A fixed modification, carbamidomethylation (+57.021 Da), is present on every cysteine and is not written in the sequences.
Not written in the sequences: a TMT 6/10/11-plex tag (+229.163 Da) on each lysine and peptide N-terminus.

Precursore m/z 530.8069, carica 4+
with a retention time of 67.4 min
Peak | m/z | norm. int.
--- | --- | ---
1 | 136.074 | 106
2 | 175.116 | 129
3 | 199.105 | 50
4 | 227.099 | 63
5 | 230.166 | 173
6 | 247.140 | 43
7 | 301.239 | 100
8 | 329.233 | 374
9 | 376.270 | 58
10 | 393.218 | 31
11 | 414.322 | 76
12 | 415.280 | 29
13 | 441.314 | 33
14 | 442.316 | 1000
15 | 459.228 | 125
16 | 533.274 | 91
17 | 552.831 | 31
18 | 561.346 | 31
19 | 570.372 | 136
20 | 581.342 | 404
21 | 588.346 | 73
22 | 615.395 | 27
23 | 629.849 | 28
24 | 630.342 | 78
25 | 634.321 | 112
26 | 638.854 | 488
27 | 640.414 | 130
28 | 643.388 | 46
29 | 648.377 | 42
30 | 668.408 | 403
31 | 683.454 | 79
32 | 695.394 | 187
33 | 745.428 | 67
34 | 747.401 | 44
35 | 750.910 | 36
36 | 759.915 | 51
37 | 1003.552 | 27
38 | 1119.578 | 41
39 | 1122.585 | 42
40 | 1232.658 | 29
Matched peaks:
| m/z | ion |
|---|---|
| 175.116 | y1 |
| 393.218 | y3 |
| 329.233 | b1 |
| 442.316 | b2 |
| 668.408 | b4 |
| 533.274 | y5-64 |
| 634.321 | y6-64 |
| 747.401 | y7-64 |
| 301.239 | a1 |
| 414.322 | a2 |
| 640.414 | a4 |
| 199.105 | PE-28 internal |
| 227.099 | PE internal |
| 415.280 | GK internal |
| 230.166 | tag ion |
Sequence: VIPELNGKLTGM(ox)AFR
Probability correct: 90%
Mass error: -11.5 ppm; Backbone bonds with an ion: 5 of 14

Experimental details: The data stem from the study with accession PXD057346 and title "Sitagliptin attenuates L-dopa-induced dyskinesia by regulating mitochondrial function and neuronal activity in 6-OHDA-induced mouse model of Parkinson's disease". The sample was obtained from Mus musculus. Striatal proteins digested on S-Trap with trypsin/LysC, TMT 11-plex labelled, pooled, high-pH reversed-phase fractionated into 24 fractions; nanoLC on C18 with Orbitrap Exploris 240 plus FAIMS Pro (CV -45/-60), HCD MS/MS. Experimental condition: run type: fraction series; material: striatum; mixed conditions: vehicle + L-dopa and sitagliptin + L-dopa; fraction: fraction 01. enzyme=trypsin. Instrument and fragmentation method: Orbitrap Exploris 240, HCD.